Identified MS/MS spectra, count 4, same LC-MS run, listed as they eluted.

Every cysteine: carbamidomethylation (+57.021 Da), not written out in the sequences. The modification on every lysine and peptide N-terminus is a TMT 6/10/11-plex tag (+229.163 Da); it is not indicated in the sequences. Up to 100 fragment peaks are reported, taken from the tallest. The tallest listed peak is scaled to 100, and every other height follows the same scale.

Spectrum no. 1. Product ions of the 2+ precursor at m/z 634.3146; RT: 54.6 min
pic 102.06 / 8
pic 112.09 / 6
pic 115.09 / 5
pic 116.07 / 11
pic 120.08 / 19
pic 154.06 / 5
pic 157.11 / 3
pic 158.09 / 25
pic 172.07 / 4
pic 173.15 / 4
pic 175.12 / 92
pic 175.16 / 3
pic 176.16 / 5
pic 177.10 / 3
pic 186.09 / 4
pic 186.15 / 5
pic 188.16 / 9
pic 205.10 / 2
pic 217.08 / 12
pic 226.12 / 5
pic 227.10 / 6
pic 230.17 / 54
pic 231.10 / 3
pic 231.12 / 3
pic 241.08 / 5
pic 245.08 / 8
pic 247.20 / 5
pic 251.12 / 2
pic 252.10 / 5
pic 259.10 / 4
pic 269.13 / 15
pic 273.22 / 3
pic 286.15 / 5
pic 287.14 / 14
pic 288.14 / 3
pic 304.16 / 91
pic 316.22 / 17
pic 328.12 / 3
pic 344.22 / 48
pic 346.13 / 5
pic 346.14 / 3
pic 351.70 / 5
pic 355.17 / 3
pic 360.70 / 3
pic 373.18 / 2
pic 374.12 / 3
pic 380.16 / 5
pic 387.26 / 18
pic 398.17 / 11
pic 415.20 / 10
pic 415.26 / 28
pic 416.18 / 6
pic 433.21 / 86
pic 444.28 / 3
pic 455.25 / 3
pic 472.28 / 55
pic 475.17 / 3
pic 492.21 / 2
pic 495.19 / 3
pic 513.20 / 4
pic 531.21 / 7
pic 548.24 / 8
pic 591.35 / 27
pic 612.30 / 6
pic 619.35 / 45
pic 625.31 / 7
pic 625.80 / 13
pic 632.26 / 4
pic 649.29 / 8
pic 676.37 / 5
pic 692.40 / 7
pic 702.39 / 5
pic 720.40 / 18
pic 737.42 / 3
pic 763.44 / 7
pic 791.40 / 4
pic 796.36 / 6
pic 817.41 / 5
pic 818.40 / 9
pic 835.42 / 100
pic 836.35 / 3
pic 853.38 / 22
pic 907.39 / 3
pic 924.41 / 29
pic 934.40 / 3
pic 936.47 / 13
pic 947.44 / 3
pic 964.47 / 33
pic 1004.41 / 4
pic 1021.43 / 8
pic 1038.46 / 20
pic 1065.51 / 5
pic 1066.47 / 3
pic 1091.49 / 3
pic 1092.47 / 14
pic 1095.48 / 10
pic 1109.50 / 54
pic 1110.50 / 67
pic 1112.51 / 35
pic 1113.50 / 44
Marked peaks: {"175.12": "y1 +R", "304.16": "y2 +E", "433.21": "y3 +E", "548.24": "y4 +D", "649.29": "y5 +T", "796.36": "y6 +F", "853.38": "y7 +G", "924.41": "y8 +A", "344.22": "b1 +N", "415.26": "b2 +A", "472.28": "b3 +G", "619.35": "b4 +F", "720.40": "b5 +T", "835.42": "b6 +D", "964.47": "b7 +E", "157.11": "y1-18", "158.09": "y1-17", "286.15": "y2-18", "287.14": "y2-17", "415.20": "y3-18", "416.18": "y3-17", "531.21": "y4-17", "632.26": "y5-17", "836.35": "y7-17", "907.39": "y8-17", "455.25": "b3-17", "702.39": "b5-18", "817.41": "b6-18", "818.40": "b6-17", "947.44": "b7-17", "316.22": "a1", "387.26": "a2", "444.28": "a3", "591.35": "a4", "692.40": "a5", "936.47": "a7", "625.31": "p-18(2+)", "625.80": "p-17(2+)", "177.10": "int GF-28", "205.10": "int GF", "217.08": "int TD", "231.10": "int EE-28", "241.08": "int EE-18", "245.08": "int DE", "259.10": "int EE", "328.12": "int TDE-18", "346.13": "int TDE", "374.12": "int DEE", "475.17": "int TDEE", "102.06": "E immonium", "112.09": "R-17 immonium", "120.08": "F immonium", "230.17": "tag ion"}
Top candidate: NAGFTDEER (99%)
PTMs: only the fixed ones; Molecular formula: C50[13C]4H83N14[15N]O20; Precursor mass error: +8.1 ppm; From protein: Exodeoxyribonuclease III Xth (Dhaf_4586, B8FWT9)

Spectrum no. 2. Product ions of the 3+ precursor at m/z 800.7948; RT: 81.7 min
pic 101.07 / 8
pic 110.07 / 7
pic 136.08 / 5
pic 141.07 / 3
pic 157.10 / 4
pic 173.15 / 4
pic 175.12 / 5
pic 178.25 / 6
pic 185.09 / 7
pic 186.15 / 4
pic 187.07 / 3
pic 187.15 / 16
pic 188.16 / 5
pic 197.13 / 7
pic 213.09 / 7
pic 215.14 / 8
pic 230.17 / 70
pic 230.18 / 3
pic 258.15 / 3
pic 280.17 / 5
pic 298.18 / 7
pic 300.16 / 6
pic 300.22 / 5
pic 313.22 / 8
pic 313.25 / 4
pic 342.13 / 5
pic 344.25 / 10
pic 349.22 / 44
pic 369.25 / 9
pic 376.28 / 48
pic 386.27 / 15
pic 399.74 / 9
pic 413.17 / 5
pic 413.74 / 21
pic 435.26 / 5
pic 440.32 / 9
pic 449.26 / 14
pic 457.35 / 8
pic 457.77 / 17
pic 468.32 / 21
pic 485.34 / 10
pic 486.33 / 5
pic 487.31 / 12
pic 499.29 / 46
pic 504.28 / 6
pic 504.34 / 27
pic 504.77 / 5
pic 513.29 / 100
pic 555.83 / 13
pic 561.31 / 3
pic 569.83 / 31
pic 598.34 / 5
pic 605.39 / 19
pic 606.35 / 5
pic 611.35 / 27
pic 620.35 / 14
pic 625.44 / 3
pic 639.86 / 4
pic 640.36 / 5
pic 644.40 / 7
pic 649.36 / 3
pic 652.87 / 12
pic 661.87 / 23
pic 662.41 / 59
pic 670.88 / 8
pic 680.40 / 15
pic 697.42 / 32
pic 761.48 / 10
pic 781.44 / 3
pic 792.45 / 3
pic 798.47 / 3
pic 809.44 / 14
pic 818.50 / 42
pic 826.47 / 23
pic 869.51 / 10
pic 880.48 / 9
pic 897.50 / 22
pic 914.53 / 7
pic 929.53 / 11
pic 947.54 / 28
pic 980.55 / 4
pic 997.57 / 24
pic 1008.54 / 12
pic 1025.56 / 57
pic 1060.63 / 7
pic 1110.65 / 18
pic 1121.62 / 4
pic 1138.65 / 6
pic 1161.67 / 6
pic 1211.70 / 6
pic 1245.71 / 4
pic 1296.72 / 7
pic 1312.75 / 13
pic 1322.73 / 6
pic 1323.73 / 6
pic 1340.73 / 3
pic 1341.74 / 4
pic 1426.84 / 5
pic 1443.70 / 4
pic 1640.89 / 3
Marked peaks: {"376.28": "y1 +K", "504.34": "y2 +Q", "605.39": "y3 +T", "662.41": "y4 +G", "761.48": "y5 +V", "818.50": "y6 +G", "947.54": "y7 +E", "1060.63": "y8 +I", "1161.67": "y9 +T", "386.27": "b1 +R", "485.34": "b2 +V", "697.42": "b4 +PD", "349.22": "b4(2+)", "826.47": "b5 +E", "413.74": "b5(2+)", "897.50": "b6 +A", "449.26": "b6(2+)", "1025.56": "b7 +Q", "513.29": "b7(2+)", "1138.65": "b8 +I", "569.83": "b8(2+)", "620.35": "b9(2+) +T", "670.88": "b10(2+) +T", "486.33": "y2-18", "487.31": "y2-17", "644.40": "y4-18", "929.53": "y7-18", "1245.71": "y10-17", "468.32": "b2-17", "680.40": "b4-17", "809.44": "b5-17", "880.48": "b6-17", "1008.54": "b7-17", "504.28": "b7-18(2+)", "504.77": "b7-17(2+)", "1121.62": "b8-17", "561.31": "b8-17(2+)", "611.35": "b9-18(2+)", "1322.73": "b10-18", "1323.73": "b10-17", "661.87": "b10-18(2+)", "457.35": "a2", "798.47": "a5", "869.51": "a6", "997.57": "a7", "1110.65": "a8", "157.10": "int GV", "185.09": "int PD-28", "187.07": "int EG", "187.15": "int IT-28", "197.13": "int VP", "213.09": "int PD", "215.14": "int IT", "258.15": "int VGT", "300.16": "int IEG", "342.13": "int PDE", "413.17": "int PDEA", "101.07": "Q immonium", "230.17": "tag ion"}
Top candidate: RVPDEAQITTIEGVGTQK (99%)
PTMs: only the fixed ones; Molecular formula: C98[13C]8H180N26[15N]2O34; Precursor mass error: +8.3 ppm; From protein: Aldehyde oxidase and xanthine dehydrogenase molybdopterin binding (Dhaf_3146, B8G1B6)

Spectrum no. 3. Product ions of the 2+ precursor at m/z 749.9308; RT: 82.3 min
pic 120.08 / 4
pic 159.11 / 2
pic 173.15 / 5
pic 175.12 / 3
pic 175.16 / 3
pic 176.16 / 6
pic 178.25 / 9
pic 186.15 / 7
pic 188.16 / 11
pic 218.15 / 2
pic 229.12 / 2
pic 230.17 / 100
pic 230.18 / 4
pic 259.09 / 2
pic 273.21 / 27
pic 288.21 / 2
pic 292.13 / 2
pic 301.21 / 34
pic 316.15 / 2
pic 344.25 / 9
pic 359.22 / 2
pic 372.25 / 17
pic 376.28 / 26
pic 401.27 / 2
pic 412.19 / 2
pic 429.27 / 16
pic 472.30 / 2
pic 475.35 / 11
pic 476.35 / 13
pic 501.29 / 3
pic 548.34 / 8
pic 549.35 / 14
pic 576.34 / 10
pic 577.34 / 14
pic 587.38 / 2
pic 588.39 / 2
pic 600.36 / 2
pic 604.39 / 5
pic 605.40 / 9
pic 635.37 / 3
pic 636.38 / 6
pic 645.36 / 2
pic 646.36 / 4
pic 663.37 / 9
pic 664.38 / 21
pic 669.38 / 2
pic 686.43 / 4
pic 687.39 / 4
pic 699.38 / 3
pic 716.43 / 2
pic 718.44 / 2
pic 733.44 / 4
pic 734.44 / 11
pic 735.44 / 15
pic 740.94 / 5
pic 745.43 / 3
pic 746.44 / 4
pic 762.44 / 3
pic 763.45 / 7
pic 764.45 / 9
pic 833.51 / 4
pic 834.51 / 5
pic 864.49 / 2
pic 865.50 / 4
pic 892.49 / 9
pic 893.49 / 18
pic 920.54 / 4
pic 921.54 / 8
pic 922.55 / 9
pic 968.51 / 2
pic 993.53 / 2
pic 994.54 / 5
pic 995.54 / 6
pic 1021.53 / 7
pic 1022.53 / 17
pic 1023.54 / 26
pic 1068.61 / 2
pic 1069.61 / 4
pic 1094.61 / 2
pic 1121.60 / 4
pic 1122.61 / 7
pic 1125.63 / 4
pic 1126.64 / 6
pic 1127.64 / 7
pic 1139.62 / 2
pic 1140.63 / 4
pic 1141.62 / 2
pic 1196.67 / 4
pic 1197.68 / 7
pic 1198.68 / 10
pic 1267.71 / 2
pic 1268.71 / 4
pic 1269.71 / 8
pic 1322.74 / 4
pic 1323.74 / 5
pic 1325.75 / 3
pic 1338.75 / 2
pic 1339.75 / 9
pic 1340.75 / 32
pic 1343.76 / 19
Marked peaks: {"175.12": "y1 +R", "288.21": "y2 +I", "699.38": "y7", "1069.61": "y11", "359.22": "b1 +E", "501.29": "b3 +AA", "600.36": "b4 +V", "687.39": "b5 +S", "669.38": "b5-18", "230.17": "tag ion"}
Top candidate: EAAVSIPGAGEIR (90%)
PTMs: only the fixed ones; Molecular formula: C62[13C]4H112N17[15N]O21; Precursor mass error: +7.8 ppm; From protein: Hydrogenase, Fe-only (Dhaf_4621, B8FXM1)

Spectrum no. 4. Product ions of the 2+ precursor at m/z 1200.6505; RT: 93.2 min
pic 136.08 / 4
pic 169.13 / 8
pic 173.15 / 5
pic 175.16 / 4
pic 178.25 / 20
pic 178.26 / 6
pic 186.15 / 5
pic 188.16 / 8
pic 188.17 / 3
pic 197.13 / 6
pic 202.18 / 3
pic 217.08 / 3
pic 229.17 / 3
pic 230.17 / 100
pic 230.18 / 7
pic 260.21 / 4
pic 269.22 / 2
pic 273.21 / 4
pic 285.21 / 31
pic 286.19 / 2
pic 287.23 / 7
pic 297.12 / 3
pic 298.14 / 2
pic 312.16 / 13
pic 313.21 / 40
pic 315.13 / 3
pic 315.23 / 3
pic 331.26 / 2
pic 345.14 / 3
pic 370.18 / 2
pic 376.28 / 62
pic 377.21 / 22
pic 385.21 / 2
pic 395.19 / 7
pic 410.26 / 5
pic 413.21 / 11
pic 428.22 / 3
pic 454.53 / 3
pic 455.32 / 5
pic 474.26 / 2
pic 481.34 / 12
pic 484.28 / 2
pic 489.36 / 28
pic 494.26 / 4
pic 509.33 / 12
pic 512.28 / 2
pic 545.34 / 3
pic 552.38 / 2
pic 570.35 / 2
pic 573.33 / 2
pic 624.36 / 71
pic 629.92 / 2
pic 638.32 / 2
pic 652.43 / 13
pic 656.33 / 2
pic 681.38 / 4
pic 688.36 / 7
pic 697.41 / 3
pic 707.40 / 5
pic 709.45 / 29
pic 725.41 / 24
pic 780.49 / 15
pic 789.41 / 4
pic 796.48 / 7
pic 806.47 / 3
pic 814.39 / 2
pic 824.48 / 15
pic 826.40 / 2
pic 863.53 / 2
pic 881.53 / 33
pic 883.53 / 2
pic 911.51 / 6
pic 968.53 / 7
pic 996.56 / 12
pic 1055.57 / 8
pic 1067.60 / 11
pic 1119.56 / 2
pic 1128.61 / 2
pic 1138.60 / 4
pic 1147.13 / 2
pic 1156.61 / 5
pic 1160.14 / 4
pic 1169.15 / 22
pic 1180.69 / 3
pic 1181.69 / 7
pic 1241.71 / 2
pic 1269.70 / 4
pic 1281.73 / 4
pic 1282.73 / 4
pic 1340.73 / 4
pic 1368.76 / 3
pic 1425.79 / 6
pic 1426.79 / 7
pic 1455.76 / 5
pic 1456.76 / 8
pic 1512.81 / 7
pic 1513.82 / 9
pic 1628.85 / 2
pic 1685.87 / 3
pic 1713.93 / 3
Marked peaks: {"376.28": "y1 +K", "489.36": "y2 +I", "652.43": "y3 +Y", "709.45": "y4 +G", "780.49": "y5 +A", "881.53": "y6 +T", "996.56": "y7 +D", "1067.60": "y8 +A", "1180.69": "y9 +L", "1281.73": "y10 +T", "1368.76": "y11 +S", "1425.79": "y12 +G", "1512.81": "y13 +S", "377.21": "b1 +M(+15.99)", "474.26": "b2 +P", "573.33": "b3 +V", "688.36": "b4 +D", "789.41": "b5 +T", "1119.56": "b9", "863.53": "y6-18", "410.26": "b2-64", "509.33": "b3-64", "624.36": "b4-64", "725.41": "b5-64", "824.48": "b6-64", "911.51": "b7-64", "968.53": "b8-64", "1055.57": "b9-64", "1156.61": "b10-64", "1269.70": "b11-64", "1340.73": "b12-64", "1455.76": "b13-64", "545.34": "a3", "312.16": "int PVD", "345.14": "int DTAG", "413.21": "int PVDT", "512.28": "int PVDTV", "136.08": "Y immonium", "230.17": "tag ion", "1282.73": "y10 isotope", "1426.79": "y12 isotope", "1456.76": "b13-64 isotope", "1513.82": "y13 isotope"}
Top candidate: M(+15.99)PVDTVSGSTLADTAGYIK (99%)
PTMs: oxidation on M1; Molecular formula: C99[13C]8H176N22[15N]2O35S; Precursor mass error: +8.5 ppm; From protein: Uncharacterized protein (Dhaf_3720, B8FRH6)

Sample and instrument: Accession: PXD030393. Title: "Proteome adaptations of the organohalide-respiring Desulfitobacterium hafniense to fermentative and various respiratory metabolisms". Species of origin: Desulfitobacterium hafniense DCB-2. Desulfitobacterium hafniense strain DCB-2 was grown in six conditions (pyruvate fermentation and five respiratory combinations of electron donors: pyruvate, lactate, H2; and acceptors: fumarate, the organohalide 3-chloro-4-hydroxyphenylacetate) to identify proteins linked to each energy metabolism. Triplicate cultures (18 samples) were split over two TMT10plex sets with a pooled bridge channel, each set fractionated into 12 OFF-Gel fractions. Experimental condition: strain: DCB-2; material: cells; extract: OFF-Gel peptide fraction; fraction: 01. Peptides were produced with trypsin as the protease. Tandem mass spectra were obtained on Orbitrap Fusion Lumos by means of HCD fragmentation.